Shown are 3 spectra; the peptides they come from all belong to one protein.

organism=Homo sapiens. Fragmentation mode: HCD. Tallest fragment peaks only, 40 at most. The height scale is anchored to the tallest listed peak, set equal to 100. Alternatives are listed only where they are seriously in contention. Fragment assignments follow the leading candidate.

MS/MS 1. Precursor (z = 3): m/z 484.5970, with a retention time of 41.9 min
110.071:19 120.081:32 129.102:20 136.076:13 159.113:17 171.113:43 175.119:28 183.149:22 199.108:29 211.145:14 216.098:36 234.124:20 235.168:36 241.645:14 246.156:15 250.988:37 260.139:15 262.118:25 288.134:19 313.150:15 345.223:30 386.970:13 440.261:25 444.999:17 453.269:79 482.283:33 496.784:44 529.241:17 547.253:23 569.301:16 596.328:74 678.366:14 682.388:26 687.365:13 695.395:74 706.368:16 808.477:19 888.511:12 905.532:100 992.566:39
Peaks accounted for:
110.071 imm. H
120.081 imm. F
171.113 a2
175.119 y1
183.149 int PI-28
199.108 b2
211.145 int PI
216.098 int TN
234.124 int NF-28
241.645 y4^2+
246.156 y2
262.118 int NF
313.150 b3
345.223 y3
453.269 y8^2+
482.283 y4
496.784 y9^2+
529.241 b5-18
547.253 b5
596.328 y5
678.366 y6-17
695.395 y6
808.477 y7
888.511 y8-17
905.532 y8
992.566 y9
Proposed peptide: PTNFSPIVNHVAR
Match confidence: 99%
Other contenders: none in contention

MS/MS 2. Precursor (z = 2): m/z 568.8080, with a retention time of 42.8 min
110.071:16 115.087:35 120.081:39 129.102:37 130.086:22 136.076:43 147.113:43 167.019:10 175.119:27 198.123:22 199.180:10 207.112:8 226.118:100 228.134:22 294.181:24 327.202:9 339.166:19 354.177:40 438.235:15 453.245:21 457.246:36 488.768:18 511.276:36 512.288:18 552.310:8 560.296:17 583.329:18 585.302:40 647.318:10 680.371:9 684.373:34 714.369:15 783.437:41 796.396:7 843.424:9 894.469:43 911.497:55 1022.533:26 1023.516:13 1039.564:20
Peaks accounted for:
120.081 imm. F
129.102 y1-18
130.086 y1-17
136.076 imm. Y
147.113 y1
198.123 a2
226.118 b2
228.134 int QV
294.181 y2
327.202 int QVV
354.177 b3
453.245 b4
457.246 y3
552.310 b5
560.296 precursor-17^2+
585.302 y4
680.371 b6
684.373 y5
783.437 y6
894.469 y7-17
911.497 y7
1022.533 y8-17
1039.564 y8
Proposed peptide: PQQVVQYFK
Match confidence: 99%
Other contenders: none in contention

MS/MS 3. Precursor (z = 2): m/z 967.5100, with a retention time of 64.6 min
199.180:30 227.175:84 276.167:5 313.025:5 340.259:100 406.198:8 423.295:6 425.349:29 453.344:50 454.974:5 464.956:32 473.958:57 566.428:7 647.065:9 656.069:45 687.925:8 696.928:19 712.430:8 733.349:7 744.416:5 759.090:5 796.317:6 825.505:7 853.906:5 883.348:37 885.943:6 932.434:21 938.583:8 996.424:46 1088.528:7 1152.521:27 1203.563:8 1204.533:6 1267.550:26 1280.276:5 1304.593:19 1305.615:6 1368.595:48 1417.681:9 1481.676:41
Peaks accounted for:
199.180 a2
227.175 b2
276.167 y2
340.259 b3
425.349 a4
453.344 b4
566.428 b5
796.317 y6
883.348 y7
932.434 y8-64
938.583 b9
996.424 y8
1088.528 y10-64
1152.521 y10
1267.550 y11
1304.593 y12-64
1368.595 y12
1417.681 y13-64
1481.676 y13
Proposed peptide: ILLIITDGVISDM[+15.9949]EETR
Match confidence: 99%
Other contenders: none in contention

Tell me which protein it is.
Copine-2 (CPNE2, Q96FN4).

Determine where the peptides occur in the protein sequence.
PTNFSPIVNHVAR (410-422), ILLIITDGVISDMEETR (438-454), PQQVVQYFK (528-536).

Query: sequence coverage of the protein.
The peptides cover 39 of the 548 residues, i.e. 7%.